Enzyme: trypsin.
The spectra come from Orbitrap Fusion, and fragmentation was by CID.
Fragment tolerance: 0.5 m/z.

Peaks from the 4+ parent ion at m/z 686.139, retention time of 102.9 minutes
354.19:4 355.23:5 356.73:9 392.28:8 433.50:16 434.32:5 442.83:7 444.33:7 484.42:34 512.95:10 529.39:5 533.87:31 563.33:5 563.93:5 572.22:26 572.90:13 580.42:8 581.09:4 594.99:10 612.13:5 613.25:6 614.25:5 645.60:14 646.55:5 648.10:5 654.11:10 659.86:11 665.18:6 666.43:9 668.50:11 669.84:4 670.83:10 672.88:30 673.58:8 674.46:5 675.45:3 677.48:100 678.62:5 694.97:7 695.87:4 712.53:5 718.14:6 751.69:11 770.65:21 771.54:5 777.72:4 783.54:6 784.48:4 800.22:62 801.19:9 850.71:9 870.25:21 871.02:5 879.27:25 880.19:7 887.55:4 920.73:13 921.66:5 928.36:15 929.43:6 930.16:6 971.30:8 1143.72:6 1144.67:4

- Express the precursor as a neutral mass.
  It comes to 2740.527 Da, via (m/z − 1.00728) × 4.

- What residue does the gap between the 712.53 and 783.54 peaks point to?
  It works out to 71.01, which fits alanine (A) (residue mass 71.04).

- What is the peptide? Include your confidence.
  (+229.16)-VTGPQATTGTPLVTMR(+14.02)PASQAGK(+229.16), probability 85%

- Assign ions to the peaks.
  y2 433.50
y7 887.55
y9++ 594.99
y10++ 645.60
y11++ 694.97
y12++ 751.69
y13++ 800.22
y13+++ 533.87
y14++ 850.71
y15++ 879.27
b5 712.53
b5++ 356.73
b6 783.54
b6++ 392.28
b10 1143.72
b16++ 928.36
y16-H2O++ 920.73
b12-H2O++ 668.50
b12++ or y18+++ 677.48
y2 M+1 434.32
b6 M+1 784.48
b10 M+1 1144.67

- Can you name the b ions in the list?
  b5, b6, b10 and b16.

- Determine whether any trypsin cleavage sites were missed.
  No site was missed.

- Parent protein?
  Host cell factor 1 (HCFC1, P51610), residues 489 to 511.